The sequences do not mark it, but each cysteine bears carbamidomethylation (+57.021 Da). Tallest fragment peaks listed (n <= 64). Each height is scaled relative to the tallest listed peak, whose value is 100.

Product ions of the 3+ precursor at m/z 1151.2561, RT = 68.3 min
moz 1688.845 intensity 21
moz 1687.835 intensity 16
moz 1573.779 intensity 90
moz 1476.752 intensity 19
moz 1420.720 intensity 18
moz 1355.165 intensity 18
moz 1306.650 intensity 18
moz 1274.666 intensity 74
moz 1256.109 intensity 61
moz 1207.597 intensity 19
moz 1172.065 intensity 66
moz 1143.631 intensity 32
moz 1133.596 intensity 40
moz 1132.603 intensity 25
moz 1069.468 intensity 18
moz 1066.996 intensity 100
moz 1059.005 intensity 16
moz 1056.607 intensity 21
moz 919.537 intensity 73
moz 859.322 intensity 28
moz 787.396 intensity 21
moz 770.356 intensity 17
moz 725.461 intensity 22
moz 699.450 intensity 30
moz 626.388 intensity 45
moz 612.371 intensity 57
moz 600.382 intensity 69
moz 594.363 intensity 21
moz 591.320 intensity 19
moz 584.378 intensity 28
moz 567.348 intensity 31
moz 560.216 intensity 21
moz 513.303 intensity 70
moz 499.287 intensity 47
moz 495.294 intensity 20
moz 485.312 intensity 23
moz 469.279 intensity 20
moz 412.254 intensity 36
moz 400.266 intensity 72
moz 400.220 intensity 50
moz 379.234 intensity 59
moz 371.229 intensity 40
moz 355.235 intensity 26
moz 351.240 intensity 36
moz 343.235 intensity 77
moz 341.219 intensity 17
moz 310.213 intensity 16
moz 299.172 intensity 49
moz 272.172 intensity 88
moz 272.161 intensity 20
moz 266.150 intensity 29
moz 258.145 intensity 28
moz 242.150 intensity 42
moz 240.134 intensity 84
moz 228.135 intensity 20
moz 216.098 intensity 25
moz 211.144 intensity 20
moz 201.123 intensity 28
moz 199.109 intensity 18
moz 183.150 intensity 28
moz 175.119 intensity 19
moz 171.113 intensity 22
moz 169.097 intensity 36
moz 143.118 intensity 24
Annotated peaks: 175.119: y1 +R | 272.172: y2 +P | 400.266: y3 +K | 600.382: y5 +TV | 699.450: y6 +V | 919.537: y8 +GY | 1056.607: y9 +H | 1143.631: y10 +S | 1274.666: y11 +M | 1573.779: y14 +PSD | 787.396: y14++ | 1687.835: y15 +N | 1066.996: y19++ | 1172.065: y21++ +PL | 1207.597: y22++ +A | 1256.109: y23++ +P | 201.123: b2 +VT | 258.145: b3 +G | 371.229: b4 +I | 499.287: b5 +Q | 612.371: b6 +L | 725.461: b7 +L | 341.219: y6-H2O++ | 240.134: b3-H2O | 594.363: b6-H2O | 343.235: a4 | 584.378: a6 | 143.118: int. GI-CO | 169.097: int. PA | 171.113: int. GI | 183.150: int. PL-CO | 199.109: int. TP | 211.144: int. PL | 216.098: int. NT | 228.135: int. LN | 242.150: int. IQ | 266.150: int. PAP | 272.161: int. TGI | 299.172: int. GIQ | 355.235: int. IQL | 379.234: int. PAPL | 400.220: int. TGIQ | 412.254: int. GIQL | 469.279: int. QLLN | 560.216: int. PTSCN | 1688.845: y15 iso1
Peptide call: VTGIQLLNTPAPLPTSCNPSDMSHGYVTVKPR via the M+1 peak
Probability: 90%
Chemical formula: C150H244N42O47S2 | Order not shown by the fragments: V1-T2, N8-T9, P12-L13, P14-C17, P19-D21, G25-Y26, T28-V29

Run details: The analysed material came from Homo sapiens. Experimental condition: clinical group: histologically normal; time: adult; material: liver; extract: SDS-PAGE gel protein fractionation; method: gel fractionation, LTQ Orbitrap Elite; fraction: 10. Proteins were proteolysed with trypsin. Note that fragmentation was by HCD.